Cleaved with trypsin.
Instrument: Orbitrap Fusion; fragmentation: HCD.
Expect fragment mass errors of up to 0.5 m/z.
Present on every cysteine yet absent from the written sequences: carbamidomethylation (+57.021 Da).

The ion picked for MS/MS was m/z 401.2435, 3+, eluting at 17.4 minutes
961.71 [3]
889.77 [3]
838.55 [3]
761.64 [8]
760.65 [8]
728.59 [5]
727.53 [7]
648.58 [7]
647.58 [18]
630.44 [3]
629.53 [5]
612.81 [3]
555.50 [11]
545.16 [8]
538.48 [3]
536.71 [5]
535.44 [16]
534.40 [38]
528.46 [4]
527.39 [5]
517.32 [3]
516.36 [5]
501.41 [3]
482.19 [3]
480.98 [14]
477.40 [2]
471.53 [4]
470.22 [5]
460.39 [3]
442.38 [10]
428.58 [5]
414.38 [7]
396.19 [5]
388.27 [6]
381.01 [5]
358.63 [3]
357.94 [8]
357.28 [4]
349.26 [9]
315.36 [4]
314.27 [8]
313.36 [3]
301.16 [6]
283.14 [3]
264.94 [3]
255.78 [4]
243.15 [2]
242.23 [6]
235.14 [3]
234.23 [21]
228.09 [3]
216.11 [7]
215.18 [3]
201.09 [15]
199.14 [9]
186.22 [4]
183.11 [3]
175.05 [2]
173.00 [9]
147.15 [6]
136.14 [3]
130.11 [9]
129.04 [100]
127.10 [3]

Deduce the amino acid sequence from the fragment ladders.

The precursor has m/z 401.2435 and charge 3+, which gives a neutral mass of 1200.709 Da.

Beginning at water plus a proton (19.018), read the y ions from the C-terminus:
y1 147.15: +128.13 = K/Q
y2 234.23: +87.08 = S
y3 349.26: +115.03 = D
y4 477.40: +128.14 = K/Q
y5 534.40: +57.00 = G
y6 647.58: +113.18 = L/I
y7 760.65: +113.07 = L/I
Last y ion to MH+: 441.07 = residues not identified by this step

b ladder (N-terminus first), start = proton (1.007):
b2 242.23: +241.22 = a mass that would fit K/Q + L/I
b3 313.36: +71.13 = A
b4 442.38: +129.02 = E
b5 555.50: +113.12 = L/I

That gives {241.22}AELLG(K/Q)DS(K/Q); these steps do not settle the rest. Read L as L or I.

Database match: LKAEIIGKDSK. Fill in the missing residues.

LK weighs 241.179, for the gap of 241.22.
Calculated mass 1200.708 Da; observed 1200.709 Da.

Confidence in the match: 99%
Interpreted peaks:
y1 147.15
y2 234.23
y3 349.26
y4 477.40
y5 534.40
y6 647.58
y7 760.65
y7++ 381.01
y9++ 480.98
y10++ 545.16
b2 242.23
b3 313.36
b4 442.38
b5 555.50
y1-H2O 129.04
y5 isotope 535.44
y6 isotope 648.58